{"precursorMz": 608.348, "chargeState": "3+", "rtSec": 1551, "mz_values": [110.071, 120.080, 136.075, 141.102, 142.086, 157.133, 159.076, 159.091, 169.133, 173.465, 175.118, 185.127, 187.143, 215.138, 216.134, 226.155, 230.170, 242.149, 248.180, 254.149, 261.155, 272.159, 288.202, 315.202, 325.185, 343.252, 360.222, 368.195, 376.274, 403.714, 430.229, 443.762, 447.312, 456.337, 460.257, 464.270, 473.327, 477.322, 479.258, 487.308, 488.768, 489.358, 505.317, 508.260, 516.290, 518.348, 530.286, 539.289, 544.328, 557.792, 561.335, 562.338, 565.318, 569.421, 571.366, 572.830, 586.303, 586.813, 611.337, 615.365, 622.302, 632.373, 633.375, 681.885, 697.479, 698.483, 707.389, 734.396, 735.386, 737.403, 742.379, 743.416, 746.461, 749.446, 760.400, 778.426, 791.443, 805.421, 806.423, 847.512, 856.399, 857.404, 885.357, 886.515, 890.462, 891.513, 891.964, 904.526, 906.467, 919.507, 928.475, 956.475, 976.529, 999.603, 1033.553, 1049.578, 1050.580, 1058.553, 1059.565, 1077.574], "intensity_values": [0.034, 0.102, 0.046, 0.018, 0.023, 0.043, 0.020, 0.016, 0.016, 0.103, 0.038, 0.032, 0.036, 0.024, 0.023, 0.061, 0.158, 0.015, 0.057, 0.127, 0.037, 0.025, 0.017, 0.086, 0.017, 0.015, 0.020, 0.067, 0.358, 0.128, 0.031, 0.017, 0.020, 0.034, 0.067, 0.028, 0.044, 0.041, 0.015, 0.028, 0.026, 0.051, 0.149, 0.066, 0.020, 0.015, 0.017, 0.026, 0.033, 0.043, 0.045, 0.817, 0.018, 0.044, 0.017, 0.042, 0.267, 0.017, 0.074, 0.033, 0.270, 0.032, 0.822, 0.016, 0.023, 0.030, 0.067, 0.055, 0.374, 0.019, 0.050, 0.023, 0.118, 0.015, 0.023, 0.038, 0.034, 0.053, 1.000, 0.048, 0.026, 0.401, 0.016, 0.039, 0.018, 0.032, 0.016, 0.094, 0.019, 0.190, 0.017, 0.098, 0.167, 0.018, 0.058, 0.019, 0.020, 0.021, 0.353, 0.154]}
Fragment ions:
* 376.27 = y1 +K(tmt)
* 505.32 = y2 +E
* 562.34 = y3 +G
* 633.38 = y4 +A
* 746.46 = y5 +I
* 847.51 = y6 +T
* 904.53 = y7 +G
* 508.26 = b2 +(tmt)-YN(deam)
* 622.30 = b3 +N
* 735.39 = b4 +L
* 806.42 = b5 +A
* 919.51 = b6 +I
* 976.53 = b7 +G
* 1077.57 = b8 +T
* 487.31 = y2-H2O
* 544.33 = y3-H2O
* 615.37 = y4-H2O
* 886.52 = y7-H2O
* 443.76 = y7-H2O++
* 999.60 = y8-H2O
* 707.39 = y12-NH3++
* 1059.57 = b8-H2O
* 778.43 = a5
* 891.51 = a6
* 1049.58 = a8
* 157.13 = internal LA-CO
* 159.08 = internal GT
* 185.13 = internal LA
* 187.14 = internal TI-CO
* 215.14 = internal TI
* 242.15 = internal AIG
* 254.15 = internal IGT-H2O
* 272.16 = internal IGT
* 136.08 = Imm-Y
* 230.17 = intact tag
* 1050.58 = a8 iso1
Sequence: (tmt)-YN(deam)NLAIGTIAGEK(tmt)
Match confidence: good, 95%
Also possible: n/a
PTMs: a TMT 6/10/11-plex tag on the N-terminus, deamidation on N2 and a TMT 6/10/11-plex tag on K13 | Monoisotopic mass: 1822.0242 Da | Explained intensity: 67% | Bonds covered: 11 of 12 | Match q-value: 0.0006 | Residues the ladder does not order: Y1-N2

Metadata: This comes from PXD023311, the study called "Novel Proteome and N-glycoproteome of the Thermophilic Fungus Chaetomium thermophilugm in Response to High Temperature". Species of origin: Thermochaetoides thermophila. Experimental condition: strain: CGMCC 3.17990; material: mycelium; medium: CCM medium; time: 3 days growth; temperature: 30, 50 and 55 °C mixed in one TMT set; fraction: 3. The digestion used trypsin. Instrument: Q Exactive Plus; fragmentation: HCD.